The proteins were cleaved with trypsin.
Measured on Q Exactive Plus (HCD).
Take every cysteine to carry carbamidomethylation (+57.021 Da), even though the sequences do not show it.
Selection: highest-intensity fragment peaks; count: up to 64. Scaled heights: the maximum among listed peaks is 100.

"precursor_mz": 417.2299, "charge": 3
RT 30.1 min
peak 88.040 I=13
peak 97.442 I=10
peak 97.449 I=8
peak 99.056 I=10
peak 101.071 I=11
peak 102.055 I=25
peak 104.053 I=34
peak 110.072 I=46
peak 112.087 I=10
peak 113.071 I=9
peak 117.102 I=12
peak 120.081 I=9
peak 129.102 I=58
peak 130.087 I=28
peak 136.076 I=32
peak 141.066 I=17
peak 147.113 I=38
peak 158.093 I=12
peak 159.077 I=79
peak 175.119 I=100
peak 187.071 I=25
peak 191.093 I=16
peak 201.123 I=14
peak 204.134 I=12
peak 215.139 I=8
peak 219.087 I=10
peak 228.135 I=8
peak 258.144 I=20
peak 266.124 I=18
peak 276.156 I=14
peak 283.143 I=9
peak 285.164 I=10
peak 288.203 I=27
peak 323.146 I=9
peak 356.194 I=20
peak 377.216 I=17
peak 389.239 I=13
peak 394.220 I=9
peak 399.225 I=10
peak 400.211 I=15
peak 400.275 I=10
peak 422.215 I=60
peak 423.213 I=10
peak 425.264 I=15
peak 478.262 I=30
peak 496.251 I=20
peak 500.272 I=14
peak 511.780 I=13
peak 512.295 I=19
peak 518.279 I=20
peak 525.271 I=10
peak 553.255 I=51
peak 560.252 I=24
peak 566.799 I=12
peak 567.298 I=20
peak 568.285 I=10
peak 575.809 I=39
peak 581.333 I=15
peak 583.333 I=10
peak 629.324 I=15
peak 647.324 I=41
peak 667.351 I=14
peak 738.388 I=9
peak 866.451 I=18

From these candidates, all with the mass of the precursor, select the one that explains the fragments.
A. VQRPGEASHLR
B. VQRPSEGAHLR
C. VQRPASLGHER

It is A, VQRPGEASHLR. Per candidate, the matched b and y ions number 11 for A, 7 for B and 5 for C.

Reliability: almost certain
Peak labels:
175.119 → y1
110.072 → immonium H
575.809 → y10²⁺
288.203 → y2
102.055 → immonium E
567.298 → y10-NH3²⁺
512.295 → y4
866.451 → y8
425.264 → y3
667.351 → b6
511.780 → y9²⁺
158.093 → y1-NH3
566.799 → y10-H2O²⁺
101.071 → immonium Q
583.333 → y5
112.087 → immonium R-NH3
738.388 → b7
228.135 → b2